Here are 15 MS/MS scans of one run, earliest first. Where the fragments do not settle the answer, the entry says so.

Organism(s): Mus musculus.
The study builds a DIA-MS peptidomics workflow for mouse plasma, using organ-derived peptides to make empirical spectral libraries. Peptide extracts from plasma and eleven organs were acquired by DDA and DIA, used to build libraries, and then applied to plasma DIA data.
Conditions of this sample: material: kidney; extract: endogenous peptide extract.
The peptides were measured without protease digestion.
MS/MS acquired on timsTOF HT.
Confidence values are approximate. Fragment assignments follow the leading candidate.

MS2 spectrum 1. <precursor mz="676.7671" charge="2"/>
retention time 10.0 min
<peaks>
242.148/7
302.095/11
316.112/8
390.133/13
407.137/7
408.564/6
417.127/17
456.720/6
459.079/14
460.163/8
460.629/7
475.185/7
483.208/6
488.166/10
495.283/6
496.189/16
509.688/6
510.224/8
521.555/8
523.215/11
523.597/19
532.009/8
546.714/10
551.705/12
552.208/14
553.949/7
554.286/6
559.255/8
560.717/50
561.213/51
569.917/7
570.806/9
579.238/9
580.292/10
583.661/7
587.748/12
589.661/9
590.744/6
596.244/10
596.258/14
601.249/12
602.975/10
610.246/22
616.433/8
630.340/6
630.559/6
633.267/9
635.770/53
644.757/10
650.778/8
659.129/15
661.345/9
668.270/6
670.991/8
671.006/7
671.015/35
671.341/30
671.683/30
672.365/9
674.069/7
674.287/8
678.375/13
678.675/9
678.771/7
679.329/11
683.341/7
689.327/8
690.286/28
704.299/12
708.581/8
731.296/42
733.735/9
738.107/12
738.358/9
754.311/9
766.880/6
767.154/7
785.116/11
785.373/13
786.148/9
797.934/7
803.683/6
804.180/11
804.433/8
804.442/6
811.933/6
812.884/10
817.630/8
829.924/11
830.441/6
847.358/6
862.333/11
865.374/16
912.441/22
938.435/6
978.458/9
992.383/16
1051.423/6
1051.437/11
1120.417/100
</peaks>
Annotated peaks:
  865.37 y7
  1051.44 y9
  590.74 y10^2
  302.10 b3
  417.13 b4
  488.17 b5
  731.30 b7
  862.33 b8
  496.19 b9^2
  1120.42 b10
  560.72 b10^2
  610.25 b11^2
  847.36 y7-H2O
  551.71 b10-H2O^2
  552.21 b10-NH3^2
  601.25 b11-H2O^2
  316.11 int. EDA
  390.13 int. MEE
Best candidate: GDEDASRMEEVD (0.99)
Chemical formula: C51H81N15O26S
Calculated monoisotopic mass: 1351.5198 Da
Taxon: Mus musculus

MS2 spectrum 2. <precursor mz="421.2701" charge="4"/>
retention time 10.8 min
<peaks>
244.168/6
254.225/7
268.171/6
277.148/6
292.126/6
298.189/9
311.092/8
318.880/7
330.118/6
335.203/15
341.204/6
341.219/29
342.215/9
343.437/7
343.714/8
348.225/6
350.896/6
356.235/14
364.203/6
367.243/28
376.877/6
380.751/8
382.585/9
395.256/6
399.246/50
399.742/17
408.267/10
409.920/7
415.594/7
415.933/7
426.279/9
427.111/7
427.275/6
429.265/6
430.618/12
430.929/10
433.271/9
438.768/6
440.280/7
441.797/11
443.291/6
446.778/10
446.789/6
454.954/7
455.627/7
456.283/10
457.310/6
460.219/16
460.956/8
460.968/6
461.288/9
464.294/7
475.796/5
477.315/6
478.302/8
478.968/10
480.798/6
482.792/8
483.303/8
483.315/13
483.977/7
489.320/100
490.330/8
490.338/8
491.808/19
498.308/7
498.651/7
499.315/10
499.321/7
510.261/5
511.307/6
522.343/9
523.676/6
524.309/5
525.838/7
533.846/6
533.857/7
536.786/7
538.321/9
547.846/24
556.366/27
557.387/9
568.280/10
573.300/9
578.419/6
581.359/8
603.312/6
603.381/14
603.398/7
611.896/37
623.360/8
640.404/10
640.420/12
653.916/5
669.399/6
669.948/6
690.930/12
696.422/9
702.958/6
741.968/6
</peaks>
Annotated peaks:
  443.29 y9^2
  399.25 b7^2
  547.85 b10^2
  611.90 b11^2
  408.27 b11^3
  690.93 b13^2
  460.96 b13^3
  498.65 b14^3
  341.22 y4-H2O
  538.32 b5-NH3
  446.78 b8-H2O^2
  482.79 b9-NH3^2
  603.38 b11-NH3^2
  461.29 b13^3 M+1
Best candidate: KRRGGNKLALKTGIVA (0.90)
Chemical formula: C73H136N26O19
Calculated monoisotopic mass: 1681.0475 Da
Taxon: Mus musculus

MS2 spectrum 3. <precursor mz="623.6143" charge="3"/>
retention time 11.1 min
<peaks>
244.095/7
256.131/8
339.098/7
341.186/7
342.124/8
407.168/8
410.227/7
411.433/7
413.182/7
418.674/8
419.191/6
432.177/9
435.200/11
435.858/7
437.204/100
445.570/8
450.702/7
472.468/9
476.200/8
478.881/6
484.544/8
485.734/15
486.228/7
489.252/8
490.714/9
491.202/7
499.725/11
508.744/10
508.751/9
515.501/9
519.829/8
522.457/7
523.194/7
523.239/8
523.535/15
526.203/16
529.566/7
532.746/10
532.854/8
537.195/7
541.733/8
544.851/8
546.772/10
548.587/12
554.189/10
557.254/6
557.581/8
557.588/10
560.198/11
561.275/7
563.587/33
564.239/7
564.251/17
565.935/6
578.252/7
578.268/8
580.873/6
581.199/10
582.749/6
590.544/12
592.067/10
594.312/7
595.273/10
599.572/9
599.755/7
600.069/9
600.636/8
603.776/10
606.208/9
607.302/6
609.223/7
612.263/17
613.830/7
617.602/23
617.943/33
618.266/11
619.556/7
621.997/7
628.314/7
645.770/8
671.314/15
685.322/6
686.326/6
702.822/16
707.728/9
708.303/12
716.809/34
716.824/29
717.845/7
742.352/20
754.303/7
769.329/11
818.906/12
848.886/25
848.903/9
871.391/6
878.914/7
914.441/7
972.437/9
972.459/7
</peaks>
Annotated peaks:
  437.20 y4
  671.31 y6
  742.35 y7
  871.39 y8
  972.44 y9
  769.33 b6
  499.73 b8^2
  564.24 b9^2
  599.76 b10^2
  716.82 b12^2
  419.19 y4-H2O
  717.85 y13-H2O^2
  490.71 b8-H2O^2
  491.20 b8-NH3^2
  708.30 b12-NH3^2
  617.60 p-H2O^3
  617.94 p-NH3^3
  256.13 int. PGT
  435.20 int. EAPH
Best candidate: (ac)-MENHSKQTEAPHPGTY (0.90)
Chemical formula: C79H117N23O28S
Calculated monoisotopic mass: 1867.8159 Da
Taxon: Mus musculus

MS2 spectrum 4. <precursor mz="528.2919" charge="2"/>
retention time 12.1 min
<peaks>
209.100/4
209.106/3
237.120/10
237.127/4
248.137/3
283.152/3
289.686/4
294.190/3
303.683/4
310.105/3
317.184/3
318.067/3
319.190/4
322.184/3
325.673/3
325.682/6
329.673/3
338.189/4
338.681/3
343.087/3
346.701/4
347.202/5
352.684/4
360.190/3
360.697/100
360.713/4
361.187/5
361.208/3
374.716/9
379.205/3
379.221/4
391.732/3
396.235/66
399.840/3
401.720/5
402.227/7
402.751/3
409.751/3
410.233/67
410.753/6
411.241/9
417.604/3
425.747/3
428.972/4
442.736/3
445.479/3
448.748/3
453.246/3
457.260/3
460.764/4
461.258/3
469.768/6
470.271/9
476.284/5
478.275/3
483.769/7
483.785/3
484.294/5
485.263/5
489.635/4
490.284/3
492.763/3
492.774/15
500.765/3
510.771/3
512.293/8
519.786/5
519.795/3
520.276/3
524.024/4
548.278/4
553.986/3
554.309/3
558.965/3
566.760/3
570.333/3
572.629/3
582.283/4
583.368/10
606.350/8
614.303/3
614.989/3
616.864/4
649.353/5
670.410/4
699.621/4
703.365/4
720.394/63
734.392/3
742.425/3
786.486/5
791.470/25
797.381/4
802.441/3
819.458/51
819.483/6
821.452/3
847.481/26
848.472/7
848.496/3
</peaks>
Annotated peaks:
  237.12 y2
  734.39 y6
  847.48 y7
  492.77 y8^2
  209.11 b2
  322.18 b3
  606.35 b5
  303.68 b5^2
  720.39 b6
  360.70 b6^2
  819.46 b7
  410.23 b7^2
  483.77 b8^2
  461.26 b4-NH3
  703.37 b6-NH3
  802.44 b7-NH3
  401.72 b7-NH3^2
  294.19 a3
  791.47 a7
  519.79 p-NH3^2
  361.19 int. NVF
  512.29 int. LRQN
Best candidate: AHLRQNVFA (0.99)
Chemical formula: C47H74N16O12
Calculated monoisotopic mass: 1054.5672 Da
Taxon: Mus musculus

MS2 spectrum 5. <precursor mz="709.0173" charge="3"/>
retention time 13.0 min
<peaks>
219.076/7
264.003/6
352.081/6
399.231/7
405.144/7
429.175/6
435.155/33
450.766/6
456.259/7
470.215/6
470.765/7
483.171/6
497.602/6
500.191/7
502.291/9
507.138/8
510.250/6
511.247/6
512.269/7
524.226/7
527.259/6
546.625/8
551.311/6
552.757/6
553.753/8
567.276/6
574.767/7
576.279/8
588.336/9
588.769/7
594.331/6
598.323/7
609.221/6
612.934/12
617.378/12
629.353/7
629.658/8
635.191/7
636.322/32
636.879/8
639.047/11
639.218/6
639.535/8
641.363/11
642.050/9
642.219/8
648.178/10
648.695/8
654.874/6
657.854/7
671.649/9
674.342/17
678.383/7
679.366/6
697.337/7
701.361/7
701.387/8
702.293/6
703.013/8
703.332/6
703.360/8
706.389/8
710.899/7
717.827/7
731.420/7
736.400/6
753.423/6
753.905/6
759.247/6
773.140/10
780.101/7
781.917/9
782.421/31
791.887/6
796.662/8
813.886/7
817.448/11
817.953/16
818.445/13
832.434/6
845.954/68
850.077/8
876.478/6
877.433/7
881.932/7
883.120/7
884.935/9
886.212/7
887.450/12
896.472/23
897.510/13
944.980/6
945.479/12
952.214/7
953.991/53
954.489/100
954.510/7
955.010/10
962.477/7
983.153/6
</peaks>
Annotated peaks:
  617.38 y5
  753.42 y14^2
  781.92 y15^2
  817.45 y16^2
  845.95 y17^2
  896.47 y18^2
  953.99 y19^2
  219.08 b2
  435.16 b4
  588.77 b12^2
  818.45 y7-NH3
  701.39 y13-NH3^2
  944.98 y19-H2O^2
  945.48 y19-NH3^2
  703.01 p-H2O^3
  703.33 p-NH3^3
  405.14 int. MDTG
  817.95 y16^2 M+1
  954.49 y19^2 M+1
Best candidate: SMDTGAGSIREAGGAFGKREK (0.90)
Chemical formula: C87H145N29O31S
Calculated monoisotopic mass: 2124.0382 Da
Taxon: Mus musculus

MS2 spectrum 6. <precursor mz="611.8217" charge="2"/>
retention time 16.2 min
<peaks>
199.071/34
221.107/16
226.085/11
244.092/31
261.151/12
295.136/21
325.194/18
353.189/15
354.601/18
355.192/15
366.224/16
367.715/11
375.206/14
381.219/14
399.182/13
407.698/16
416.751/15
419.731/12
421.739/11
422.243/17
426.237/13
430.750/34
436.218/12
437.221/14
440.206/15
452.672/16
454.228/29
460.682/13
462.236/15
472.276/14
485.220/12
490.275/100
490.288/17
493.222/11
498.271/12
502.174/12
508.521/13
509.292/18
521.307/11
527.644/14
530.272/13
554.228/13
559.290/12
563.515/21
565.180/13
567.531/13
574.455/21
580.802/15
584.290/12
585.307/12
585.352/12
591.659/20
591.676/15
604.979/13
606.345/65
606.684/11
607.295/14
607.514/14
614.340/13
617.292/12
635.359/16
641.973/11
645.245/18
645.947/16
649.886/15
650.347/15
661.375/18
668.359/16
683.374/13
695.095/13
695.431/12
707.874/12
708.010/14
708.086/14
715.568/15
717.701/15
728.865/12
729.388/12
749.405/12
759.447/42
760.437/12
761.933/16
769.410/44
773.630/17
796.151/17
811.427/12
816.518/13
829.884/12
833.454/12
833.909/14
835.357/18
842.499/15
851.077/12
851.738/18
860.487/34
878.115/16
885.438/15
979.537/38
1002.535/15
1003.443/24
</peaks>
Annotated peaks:
  606.35 y6
  769.41 y7
  979.54 y9
  490.28 y9^2
  244.09 b2
  454.23 b4
  617.29 b5
  1002.54 b9
  226.09 b2-H2O
  436.22 b4-H2O
  885.44 b8-H2O
  426.24 a4
Best candidate: ENPIYKSAVTT (0.90)
Chemical formula: C54H87N13O19
Calculated monoisotopic mass: 1221.6241 Da
Taxon: Mus musculus

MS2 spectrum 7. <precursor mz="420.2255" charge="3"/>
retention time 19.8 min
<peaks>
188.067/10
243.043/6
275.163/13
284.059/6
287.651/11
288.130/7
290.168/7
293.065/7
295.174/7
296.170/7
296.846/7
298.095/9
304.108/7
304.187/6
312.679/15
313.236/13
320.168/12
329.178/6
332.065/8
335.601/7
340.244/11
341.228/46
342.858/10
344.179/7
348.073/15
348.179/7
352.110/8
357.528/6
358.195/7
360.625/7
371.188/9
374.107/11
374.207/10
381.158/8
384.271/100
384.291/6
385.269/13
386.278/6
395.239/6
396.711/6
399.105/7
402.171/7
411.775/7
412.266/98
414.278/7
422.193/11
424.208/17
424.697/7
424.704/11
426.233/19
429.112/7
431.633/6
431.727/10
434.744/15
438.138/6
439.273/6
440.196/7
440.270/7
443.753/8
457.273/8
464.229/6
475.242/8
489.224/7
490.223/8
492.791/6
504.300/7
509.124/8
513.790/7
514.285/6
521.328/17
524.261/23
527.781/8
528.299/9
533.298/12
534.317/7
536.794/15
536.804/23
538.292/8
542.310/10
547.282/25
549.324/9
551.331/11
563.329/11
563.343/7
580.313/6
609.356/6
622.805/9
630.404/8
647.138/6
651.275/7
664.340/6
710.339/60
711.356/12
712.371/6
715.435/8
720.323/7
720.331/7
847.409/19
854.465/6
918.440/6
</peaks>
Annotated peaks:
  547.28 y3
  710.34 y4
  847.41 y5
  424.21 y5^2
  918.44 y6
  341.23 b3
  412.27 b4
  549.32 b5
  275.16 b5^2
  434.74 b7^2
  527.78 b8^2
  395.24 b4-NH3
  348.18 b6-NH3^2
  426.23 b7-NH3^2
  313.24 a3
  384.27 a4
  521.33 a5
Best candidate: RALAHYRWW (0.99)
Chemical formula: C61H83N19O11
Calculated monoisotopic mass: 1257.6519 Da
Taxon: Mus musculus

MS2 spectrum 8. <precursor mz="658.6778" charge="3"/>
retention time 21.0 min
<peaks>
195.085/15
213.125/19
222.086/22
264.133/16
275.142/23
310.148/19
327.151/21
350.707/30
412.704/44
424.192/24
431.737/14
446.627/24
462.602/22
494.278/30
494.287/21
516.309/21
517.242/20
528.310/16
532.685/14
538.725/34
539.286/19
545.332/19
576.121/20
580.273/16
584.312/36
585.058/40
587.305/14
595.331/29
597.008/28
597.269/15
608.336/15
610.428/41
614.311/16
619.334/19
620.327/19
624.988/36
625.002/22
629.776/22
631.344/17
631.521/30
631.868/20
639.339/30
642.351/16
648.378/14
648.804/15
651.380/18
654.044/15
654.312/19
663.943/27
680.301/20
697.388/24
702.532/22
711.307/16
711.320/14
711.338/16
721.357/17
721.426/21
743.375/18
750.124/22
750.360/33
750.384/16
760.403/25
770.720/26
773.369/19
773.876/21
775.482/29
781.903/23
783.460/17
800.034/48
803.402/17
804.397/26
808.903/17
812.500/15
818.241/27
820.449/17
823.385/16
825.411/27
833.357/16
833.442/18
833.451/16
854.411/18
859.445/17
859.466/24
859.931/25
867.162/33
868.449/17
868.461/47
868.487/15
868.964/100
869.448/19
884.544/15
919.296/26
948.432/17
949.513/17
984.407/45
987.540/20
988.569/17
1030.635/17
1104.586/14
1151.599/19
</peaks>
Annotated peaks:
  545.33 y5
  859.45 y8
  987.54 y9
  494.28 y9^2
  868.46 y16^2
  624.99 y17^3
  310.15 b3
  597.27 b6
  711.32 b7
  412.70 b8^2
  528.31 y5-NH3
  859.93 y16-NH3^2
Best candidate: THAMGVNIYKEGQDVALK (0.90)
Chemical formula: C86H140N24O27S
Calculated monoisotopic mass: 1973.0040 Da
Taxon: Mus musculus

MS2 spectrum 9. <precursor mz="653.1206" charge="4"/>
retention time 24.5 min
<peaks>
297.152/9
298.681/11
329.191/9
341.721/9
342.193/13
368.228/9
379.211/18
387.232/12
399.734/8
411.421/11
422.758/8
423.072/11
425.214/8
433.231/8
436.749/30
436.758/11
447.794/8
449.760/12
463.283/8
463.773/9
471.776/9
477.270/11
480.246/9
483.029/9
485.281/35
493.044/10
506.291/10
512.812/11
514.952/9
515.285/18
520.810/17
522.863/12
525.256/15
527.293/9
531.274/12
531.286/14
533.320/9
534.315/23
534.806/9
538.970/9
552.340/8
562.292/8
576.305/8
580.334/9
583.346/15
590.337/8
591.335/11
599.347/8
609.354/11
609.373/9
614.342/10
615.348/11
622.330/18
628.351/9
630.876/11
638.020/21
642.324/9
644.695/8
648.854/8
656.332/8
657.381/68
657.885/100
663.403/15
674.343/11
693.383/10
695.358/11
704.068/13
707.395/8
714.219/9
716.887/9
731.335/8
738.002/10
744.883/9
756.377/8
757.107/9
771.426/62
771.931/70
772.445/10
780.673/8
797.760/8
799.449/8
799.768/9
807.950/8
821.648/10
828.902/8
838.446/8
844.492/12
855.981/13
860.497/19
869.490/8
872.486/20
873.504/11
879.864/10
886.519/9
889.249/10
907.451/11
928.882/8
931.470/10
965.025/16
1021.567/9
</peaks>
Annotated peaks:
  860.50 y8
  657.38 y12^2
  771.43 y14^2
  869.49 y16^2
  872.49 b8
  436.75 b8^2
  485.28 b9^2
  534.81 b10^2
  583.35 b11^2
  648.85 b12^2
  342.19 b6-NH3^2
  657.89 y12^2 M+1
  771.93 y14^2 M+1
Best candidate: SKSRLQTAPVPMPDLKNVRSKIGS (0.90)
Chemical formula: C112H197N35O34S
Calculated monoisotopic mass: 2608.4483 Da
Taxon: Mus musculus

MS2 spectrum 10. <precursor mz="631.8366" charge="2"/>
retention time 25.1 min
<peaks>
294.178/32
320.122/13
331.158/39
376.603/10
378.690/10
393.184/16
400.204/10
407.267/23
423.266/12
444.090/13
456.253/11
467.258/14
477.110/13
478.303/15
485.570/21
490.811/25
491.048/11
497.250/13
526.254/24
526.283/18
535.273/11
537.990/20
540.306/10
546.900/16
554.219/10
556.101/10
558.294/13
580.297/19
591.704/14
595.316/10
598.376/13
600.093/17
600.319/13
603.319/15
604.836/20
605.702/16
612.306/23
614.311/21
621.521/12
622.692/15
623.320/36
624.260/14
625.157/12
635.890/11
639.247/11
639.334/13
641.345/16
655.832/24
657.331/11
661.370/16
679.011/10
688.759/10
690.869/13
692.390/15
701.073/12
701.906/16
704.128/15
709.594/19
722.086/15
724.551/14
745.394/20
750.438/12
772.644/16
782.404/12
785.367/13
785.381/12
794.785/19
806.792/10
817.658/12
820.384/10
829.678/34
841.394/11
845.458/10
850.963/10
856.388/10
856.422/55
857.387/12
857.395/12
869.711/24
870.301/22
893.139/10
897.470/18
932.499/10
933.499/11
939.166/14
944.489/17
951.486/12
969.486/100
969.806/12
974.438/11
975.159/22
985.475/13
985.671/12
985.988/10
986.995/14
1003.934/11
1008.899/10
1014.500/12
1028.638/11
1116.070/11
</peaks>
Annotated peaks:
  294.18 y2
  407.27 y3
  478.30 y4
  932.50 y8
  331.16 b3
  785.37 b7
  393.18 b7^2
  856.39 b8
  969.49 b9
  951.49 b9-H2O
  623.32 p-NH3^2
  933.50 y8 M+1
Best candidate: KSDPVEEAIKF (0.90)
Chemical formula: C57H91N13O19
Calculated monoisotopic mass: 1261.6554 Da
Taxon: Mus musculus

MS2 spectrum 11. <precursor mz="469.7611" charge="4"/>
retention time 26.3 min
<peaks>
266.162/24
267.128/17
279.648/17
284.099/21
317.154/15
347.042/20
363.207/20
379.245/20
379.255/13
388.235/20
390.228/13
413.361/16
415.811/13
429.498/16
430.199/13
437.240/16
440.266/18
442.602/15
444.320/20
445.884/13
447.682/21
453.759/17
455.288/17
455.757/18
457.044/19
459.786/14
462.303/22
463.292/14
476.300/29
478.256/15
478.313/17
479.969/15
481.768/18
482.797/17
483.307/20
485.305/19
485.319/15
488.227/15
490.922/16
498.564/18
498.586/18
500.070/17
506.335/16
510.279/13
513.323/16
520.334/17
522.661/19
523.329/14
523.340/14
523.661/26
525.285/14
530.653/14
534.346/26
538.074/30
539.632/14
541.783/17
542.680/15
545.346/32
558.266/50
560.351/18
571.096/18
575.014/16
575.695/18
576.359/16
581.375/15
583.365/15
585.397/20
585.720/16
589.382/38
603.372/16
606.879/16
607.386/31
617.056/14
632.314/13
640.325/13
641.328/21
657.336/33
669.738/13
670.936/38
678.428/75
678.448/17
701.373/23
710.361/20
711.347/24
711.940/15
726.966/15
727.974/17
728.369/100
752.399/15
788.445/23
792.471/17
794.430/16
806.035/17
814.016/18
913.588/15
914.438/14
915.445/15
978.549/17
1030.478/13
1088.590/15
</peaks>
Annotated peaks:
  444.32 y4
  581.38 y5
  678.43 y6
  792.47 y7
  978.55 y8
  728.37 b7
  710.36 b7-H2O
  711.35 b7-NH3
Best candidate: GIQRADSVAWNPHKLLA (0.90)
Chemical formula: C84H134N26O23
Calculated monoisotopic mass: 1875.0115 Da
Taxon: Mus musculus

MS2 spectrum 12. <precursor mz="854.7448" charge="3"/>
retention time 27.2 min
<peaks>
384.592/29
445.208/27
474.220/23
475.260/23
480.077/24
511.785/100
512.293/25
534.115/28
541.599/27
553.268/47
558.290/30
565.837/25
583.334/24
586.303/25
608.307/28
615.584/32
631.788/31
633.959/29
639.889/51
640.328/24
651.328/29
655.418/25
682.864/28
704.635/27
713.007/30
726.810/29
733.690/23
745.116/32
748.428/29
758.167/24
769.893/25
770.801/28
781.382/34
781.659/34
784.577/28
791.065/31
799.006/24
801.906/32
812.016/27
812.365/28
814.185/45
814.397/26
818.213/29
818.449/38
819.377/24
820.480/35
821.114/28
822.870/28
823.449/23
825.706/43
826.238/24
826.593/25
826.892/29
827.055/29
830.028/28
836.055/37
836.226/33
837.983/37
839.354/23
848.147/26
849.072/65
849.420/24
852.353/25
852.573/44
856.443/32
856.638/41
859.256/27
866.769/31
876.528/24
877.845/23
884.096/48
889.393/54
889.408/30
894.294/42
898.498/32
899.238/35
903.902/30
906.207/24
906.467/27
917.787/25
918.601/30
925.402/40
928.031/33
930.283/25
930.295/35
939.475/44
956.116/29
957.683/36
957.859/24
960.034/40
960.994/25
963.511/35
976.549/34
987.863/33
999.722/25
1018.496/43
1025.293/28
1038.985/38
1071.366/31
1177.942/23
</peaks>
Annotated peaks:
  511.79 y9^2
  889.41 b10
  445.21 b10^2
  631.79 b13^2
  852.35 b16^2
  849.07 p-NH3^3
Best candidate: SGGSAKGTENPFEYDYETVRKGGL (0.60)

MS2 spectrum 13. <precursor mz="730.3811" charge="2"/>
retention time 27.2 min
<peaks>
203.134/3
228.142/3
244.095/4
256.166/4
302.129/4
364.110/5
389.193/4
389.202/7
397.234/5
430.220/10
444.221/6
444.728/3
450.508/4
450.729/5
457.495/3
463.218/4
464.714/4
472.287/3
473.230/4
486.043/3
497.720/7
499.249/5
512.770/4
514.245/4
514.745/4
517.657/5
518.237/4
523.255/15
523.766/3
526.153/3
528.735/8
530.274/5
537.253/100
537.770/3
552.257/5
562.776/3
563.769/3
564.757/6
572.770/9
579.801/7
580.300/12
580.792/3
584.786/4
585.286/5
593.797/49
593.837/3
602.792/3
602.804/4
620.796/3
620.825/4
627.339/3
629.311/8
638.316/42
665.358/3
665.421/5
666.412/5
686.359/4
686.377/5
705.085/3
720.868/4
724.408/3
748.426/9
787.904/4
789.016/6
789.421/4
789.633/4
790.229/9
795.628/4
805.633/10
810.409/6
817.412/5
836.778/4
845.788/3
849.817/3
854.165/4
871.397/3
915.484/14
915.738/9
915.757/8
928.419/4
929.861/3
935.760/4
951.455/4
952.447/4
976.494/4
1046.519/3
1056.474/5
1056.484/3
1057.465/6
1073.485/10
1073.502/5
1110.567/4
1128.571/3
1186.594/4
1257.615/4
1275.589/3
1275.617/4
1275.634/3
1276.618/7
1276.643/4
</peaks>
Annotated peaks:
  389.20 y4
  552.26 y5
  951.46 y8
  1275.63 y11
  638.32 y11^2
  1128.57 b10
  1257.62 b11
  629.31 b11^2
  1046.52 y9-H2O
  523.77 y9-H2O^2
  580.79 y10-H2O^2
  1110.57 b10-H2O
  620.80 b11-NH3^2
  1276.64 y11 M+1
Best candidate: AIPNLRENYGELA (0.90)
Chemical formula: C64H102N18O21
Calculated monoisotopic mass: 1458.7467 Da
Taxon: Mus musculus

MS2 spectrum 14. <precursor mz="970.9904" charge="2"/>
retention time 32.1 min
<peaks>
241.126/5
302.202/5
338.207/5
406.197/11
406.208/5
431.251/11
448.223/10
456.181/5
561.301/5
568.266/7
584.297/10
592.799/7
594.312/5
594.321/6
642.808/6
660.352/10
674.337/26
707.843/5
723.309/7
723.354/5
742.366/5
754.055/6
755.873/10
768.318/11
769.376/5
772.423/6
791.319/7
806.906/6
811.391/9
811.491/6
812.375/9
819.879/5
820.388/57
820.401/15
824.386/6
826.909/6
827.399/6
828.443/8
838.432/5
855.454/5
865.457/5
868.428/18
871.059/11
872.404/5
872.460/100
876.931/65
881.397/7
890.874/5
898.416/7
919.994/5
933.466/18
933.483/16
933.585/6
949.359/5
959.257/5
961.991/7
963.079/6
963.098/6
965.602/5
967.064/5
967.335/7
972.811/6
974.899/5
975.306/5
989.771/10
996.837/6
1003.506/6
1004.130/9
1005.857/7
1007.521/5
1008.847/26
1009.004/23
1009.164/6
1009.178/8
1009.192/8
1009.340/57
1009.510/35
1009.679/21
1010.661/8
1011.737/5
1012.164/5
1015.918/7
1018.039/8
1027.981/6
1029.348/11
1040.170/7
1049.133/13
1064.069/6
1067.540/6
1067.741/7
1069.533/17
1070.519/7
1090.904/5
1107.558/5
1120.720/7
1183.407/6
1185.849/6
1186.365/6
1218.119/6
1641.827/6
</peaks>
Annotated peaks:
  302.20 y3
  431.25 y4
  594.31 y5
  1069.53 y9
  872.46 b9
  592.80 b12^2
  674.34 b13^2
  755.87 b14^2
  820.39 b15^2
  876.93 b16^2
  933.47 b17^2
  584.30 b12-NH3^2
  811.39 b15-H2O^2
  868.43 b16-NH3^2
  961.99 p-H2O^2
  406.20 int. YEL
  768.32 int. PTNYYE
Best candidate: TAATGQRSVPTNYYELLG (0.90)
Chemical formula: C85H133N23O29
Calculated monoisotopic mass: 1939.9640 Da
Taxon: Mus musculus

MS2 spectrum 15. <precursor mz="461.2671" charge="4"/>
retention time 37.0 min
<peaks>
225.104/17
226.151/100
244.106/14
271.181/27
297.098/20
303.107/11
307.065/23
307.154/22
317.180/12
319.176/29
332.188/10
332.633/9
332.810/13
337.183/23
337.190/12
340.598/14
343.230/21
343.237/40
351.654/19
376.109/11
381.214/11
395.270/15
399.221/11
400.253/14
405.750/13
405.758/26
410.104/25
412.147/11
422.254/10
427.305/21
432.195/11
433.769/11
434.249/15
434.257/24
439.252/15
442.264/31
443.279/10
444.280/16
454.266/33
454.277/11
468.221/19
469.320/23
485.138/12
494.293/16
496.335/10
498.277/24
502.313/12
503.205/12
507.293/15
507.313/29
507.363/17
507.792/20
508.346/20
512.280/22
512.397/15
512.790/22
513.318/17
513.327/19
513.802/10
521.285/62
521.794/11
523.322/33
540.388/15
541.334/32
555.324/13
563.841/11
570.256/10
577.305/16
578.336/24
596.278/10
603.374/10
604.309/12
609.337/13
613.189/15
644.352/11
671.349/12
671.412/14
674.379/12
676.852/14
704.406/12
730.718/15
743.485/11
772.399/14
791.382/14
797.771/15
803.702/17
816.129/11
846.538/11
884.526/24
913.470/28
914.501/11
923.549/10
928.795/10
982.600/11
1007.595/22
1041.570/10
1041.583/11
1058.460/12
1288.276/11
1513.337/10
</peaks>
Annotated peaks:
  343.24 y3
  444.28 y4
  541.33 y5
  427.31 b4
  540.39 b5
  1041.57 b9
  521.29 b9^2
  523.32 y5-H2O
  512.28 b9-H2O^2
Best candidate: KIGKLEGWELFPTPKV (0.90)
Chemical formula: C89H140N20O22
Calculated monoisotopic mass: 1841.0451 Da
Taxon: Mus musculus